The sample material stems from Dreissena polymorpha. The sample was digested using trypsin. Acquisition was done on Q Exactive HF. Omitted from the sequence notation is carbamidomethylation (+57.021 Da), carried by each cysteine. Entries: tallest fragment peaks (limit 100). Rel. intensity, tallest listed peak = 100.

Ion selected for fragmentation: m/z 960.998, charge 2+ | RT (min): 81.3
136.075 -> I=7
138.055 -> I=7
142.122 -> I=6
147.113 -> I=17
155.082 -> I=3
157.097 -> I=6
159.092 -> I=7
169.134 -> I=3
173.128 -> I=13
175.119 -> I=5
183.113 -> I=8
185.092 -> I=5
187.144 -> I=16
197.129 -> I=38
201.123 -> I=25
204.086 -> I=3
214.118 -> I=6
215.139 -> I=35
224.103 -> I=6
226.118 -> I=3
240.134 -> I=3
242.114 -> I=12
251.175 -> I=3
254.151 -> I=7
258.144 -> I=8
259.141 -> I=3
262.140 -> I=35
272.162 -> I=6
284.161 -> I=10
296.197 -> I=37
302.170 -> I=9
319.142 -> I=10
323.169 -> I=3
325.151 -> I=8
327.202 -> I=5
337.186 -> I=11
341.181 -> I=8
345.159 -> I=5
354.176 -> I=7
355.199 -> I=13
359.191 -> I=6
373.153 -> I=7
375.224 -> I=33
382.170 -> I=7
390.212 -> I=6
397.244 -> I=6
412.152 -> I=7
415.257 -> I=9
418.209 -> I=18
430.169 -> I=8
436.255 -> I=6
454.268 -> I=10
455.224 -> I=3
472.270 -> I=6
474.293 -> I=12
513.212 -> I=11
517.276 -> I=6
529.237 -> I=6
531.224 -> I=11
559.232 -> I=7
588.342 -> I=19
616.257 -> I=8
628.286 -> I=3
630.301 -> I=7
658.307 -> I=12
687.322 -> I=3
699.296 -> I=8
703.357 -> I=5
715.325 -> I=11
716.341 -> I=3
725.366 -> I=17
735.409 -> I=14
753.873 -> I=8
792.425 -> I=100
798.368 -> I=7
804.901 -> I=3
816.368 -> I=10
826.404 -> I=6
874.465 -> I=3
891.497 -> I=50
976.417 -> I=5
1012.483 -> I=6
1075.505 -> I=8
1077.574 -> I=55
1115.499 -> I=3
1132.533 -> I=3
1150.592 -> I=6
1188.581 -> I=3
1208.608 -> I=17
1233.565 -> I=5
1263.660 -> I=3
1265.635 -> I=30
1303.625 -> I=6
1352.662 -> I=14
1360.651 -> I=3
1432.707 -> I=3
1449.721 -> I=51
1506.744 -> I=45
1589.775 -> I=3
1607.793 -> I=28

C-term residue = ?
That is lysine (K).

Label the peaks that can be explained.
147.113: y1; 262.140: y2; 375.224: y3; 474.293: y4; 735.409: y6; 792.425: y7; 891.497: y8; 1077.574: y9; 1208.608: y10; 1265.635: y11; 1352.662: y12; 1449.721: y13; 725.366: y13(2+); 1506.744: y14; 753.873: y14(2+); 1607.793: y15; 215.139: b2; 415.257: b4; 874.465: y8-NH3; 1432.707: y13-NH3; 1589.775: y15-H2O; 197.129: b2-H2O; 296.197: b3-H2O; 397.244: b4-H2O; 454.268: b5-H2O; 187.144: a2; 155.082: int GP; 157.097: int VG; 173.128: int TV-CO; 183.113: int TV-H2O; 185.092: int PS; 201.123: int TV; 214.118: int NV; 224.103: int GPS-H2O; 240.134: int VTG-H2O; 242.114: int GPS; 258.144: int VTG; 284.161: int TVT-H2O; 302.170: int TVT; 319.142: int GFN; 327.202: int NVI; 355.199: int VTGP; 359.191: int TVTG; 373.153: int PSGM; 418.209: int VGFN; 559.232: int PSGMW; 658.307: int PSGMWV; 159.092: imm W

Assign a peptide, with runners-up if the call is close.
LTVTGPSGMWVGFNVIDK
Chance of being right: 0.99
Lower-ranked matches: none in contention